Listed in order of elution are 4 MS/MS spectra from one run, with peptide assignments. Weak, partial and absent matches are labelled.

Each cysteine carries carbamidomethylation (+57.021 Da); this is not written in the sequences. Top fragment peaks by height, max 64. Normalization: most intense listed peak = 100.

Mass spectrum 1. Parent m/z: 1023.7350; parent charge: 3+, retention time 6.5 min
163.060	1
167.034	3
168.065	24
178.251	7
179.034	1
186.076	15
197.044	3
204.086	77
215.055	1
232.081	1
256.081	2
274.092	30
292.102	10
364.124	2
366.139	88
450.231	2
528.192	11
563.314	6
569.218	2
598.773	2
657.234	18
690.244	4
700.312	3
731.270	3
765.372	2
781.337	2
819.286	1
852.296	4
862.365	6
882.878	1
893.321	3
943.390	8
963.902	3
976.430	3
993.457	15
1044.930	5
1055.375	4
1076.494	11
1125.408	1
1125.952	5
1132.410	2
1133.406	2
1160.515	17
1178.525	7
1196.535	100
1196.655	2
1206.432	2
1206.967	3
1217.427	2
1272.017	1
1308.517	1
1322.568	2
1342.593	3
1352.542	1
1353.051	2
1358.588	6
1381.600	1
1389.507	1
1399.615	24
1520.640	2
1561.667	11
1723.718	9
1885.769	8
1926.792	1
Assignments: 450.231 [y_4+] | 563.314 [y_5+] | 765.372 [y_7+] | 168.065 [ox HexNAc-2H2O] | 186.076 [ox HexNAc-H2O] | 204.086 [ox HexNAc] | 274.092 [ox NeuAc-H2O] | 292.102 [ox NeuAc] | 366.139 [ox HexHexNAc] | 528.192 [ox Hex2HexNAc] | 598.773 [Y1++] | 657.234 [ox HexHexNAcNeuAc] | 700.312 [Y2++] | 781.337 [Y3++] | 862.365 [Y4++] | 943.390 [Y5++] | 993.457 [Y0+] | 1196.535 [Y1+] | 1399.615 [Y2+] | 1561.667 [Y3+] | 1723.718 [Y4+] | 1885.769 [Y5+]
What it could be:
1. NNSDISSTR with an N-glycan of about 2076 Da, composition not settled, probability 90%
Measured neutral mass: 3068.183 Da

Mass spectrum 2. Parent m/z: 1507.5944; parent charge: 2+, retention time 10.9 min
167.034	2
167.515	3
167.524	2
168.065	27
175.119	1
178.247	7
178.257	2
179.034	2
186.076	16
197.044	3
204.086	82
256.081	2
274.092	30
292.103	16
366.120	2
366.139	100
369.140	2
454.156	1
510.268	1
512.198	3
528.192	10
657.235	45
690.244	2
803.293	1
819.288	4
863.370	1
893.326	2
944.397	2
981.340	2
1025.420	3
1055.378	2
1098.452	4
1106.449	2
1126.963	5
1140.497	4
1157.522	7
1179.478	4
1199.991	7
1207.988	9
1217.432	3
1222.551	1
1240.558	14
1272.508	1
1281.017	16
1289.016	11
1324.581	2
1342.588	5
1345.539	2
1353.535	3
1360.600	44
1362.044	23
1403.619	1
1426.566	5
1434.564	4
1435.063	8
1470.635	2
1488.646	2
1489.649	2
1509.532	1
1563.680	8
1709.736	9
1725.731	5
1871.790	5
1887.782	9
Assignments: -
What it could be: unidentified
Measured neutral mass: 3013.174 Da

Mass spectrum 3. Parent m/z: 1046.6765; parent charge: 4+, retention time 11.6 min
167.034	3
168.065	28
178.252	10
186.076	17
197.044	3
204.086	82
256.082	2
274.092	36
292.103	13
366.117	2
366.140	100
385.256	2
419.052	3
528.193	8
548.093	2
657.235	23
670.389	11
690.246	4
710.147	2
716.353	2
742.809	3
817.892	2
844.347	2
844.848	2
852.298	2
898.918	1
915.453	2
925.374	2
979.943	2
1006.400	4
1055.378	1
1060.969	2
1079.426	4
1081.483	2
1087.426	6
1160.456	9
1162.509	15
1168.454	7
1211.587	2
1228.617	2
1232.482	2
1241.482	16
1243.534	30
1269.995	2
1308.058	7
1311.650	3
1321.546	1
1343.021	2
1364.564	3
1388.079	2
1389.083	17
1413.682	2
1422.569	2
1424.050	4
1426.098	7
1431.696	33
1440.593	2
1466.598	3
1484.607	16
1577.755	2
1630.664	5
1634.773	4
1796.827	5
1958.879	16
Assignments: 385.256 [y_3+] | 670.389 [y_6+] | 168.065 [ox HexNAc-2H2O] | 186.076 [ox HexNAc-H2O] | 204.086 [ox HexNAc] | 366.140 [ox HexHexNAc] | 528.193 [ox Hex2HexNAc] | 716.353 [Y1++] | 817.892 [Y2++] | 898.918 [Y3++] | 979.943 [Y4++] | 1060.969 [Y5++] | 1228.617 [Y0+] | 1431.696 [Y1+] | 1577.755 [Y1+Fuc+] | 1634.773 [Y2+] | 1796.827 [Y3+] | 1958.879 [Y4+]
What it could be:
1. ENISDPTSPLR carrying about 2953 Da of N-glycan of unsettled composition, taking the precursor as the M+2 isotope peak, probability 90%
Measured neutral mass: 4182.677 Da

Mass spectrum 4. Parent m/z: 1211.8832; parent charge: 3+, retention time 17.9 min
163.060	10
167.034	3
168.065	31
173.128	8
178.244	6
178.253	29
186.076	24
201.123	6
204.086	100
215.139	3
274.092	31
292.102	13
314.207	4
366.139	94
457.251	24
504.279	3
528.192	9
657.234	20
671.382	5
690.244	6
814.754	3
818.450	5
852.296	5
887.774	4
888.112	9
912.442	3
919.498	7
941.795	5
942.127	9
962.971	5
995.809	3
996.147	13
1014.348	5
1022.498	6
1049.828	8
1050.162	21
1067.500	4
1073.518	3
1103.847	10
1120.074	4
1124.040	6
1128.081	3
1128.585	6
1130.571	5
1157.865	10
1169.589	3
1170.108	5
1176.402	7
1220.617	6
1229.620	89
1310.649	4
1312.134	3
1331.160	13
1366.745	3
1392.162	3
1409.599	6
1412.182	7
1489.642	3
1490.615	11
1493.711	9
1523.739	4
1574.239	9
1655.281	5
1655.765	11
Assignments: 457.251 [y_4+] | 671.382 [y_6+] | 818.450 [y_7+] | 919.498 [y_8+] | 201.123 [b_2+] | 314.207 [b_3+] | 173.128 [a_2+] | 168.065 [ox HexNAc-2H2O] | 186.076 [ox HexNAc-H2O] | 204.086 [ox HexNAc] | 366.139 [ox HexHexNAc] | 528.192 [ox Hex2HexNAc] | 941.795 [Y2+Fuc+++] | 1310.649 [Y1+Fuc++] | 1412.182 [Y2+Fuc++] | 215.139 [int LT] | 942.127 [Y2+Fuc+++ iso1]
What it could be:
1. TVLTPATNHM[Oxidation]GNVTFTIPANR with an N-glycan of about 1362 Da, composition not settled, probability 90%
Measured neutral mass: 3632.628 Da

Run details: Organism: Homo sapiens. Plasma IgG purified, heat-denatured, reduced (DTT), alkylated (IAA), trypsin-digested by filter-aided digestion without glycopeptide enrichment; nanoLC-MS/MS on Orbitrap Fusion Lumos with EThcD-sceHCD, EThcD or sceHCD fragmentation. Experimental condition: material: blood plasma IgG; clinical group: healthy control. Cleavage enzyme: trypsin. Data were collected with HCD fragmentation on Orbitrap Fusion Lumos.